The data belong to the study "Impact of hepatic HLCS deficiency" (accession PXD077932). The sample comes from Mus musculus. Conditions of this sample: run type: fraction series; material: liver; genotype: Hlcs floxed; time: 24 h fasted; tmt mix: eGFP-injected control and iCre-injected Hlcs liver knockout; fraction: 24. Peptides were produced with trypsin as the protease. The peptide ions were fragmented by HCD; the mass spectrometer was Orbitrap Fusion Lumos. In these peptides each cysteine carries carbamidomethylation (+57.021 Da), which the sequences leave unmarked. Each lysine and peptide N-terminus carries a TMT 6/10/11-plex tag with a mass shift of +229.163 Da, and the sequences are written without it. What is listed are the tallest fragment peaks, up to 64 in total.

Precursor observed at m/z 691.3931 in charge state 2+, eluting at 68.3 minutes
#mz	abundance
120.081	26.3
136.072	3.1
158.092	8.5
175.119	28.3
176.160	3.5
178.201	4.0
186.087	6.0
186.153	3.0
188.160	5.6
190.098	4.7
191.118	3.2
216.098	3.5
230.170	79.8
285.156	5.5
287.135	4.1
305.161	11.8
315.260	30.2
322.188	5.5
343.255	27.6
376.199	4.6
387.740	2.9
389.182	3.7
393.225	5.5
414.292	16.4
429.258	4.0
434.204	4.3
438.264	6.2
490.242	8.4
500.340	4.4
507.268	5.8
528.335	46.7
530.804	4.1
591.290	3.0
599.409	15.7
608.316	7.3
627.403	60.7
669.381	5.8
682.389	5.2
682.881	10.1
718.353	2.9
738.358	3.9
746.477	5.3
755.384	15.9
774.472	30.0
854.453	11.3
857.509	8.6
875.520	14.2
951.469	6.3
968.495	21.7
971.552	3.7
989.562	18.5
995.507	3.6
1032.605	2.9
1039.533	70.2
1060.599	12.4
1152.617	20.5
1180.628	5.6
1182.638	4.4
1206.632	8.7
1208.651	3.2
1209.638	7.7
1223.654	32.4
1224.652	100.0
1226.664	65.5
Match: IANVFTNAFR
How sure: 99%
Not ruled out: nothing close
Calculated monoisotopic mass: 1380.7717 Da | Error: -0.0 ppm | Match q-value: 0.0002 | Protein's organism: Mus musculus | Measured neutral mass: 1380.772 Da | Order taken from the database: none
Identified fragments:
  120.081 Imm-F
  158.092 y_1-NH3
  175.119 y_1
  186.087 AN internal
  216.098 TN internal
  230.170 whole tag
  285.156 ANV internal
  287.135 TNA internal
  305.161 y_2-NH3
  315.260 a_1
  322.188 y_2
  343.255 b_1
  376.199 y_3-NH3
  393.225 y_3
  414.292 b_2
  434.204 FTNA internal
  490.242 y_4-NH3
  500.340 a_3
  507.268 y_4
  528.335 b_3
  591.290 y_5-NH3
  599.409 a_4
  608.316 y_5
  627.403 b_4
  682.389 precursor-H2O²⁺
  682.881 precursor-NH3²⁺
  738.358 y_6-NH3
  746.477 a_5
  755.384 y_6
  774.472 b_5
  854.453 y_7
  857.509 b_6-H2O
  875.520 b_6
  951.469 y_8-NH3
  968.495 y_8
  971.552 b_7-H2O
  989.562 b_7
  1032.605 a_8
  1039.533 y_9
  1060.599 b_8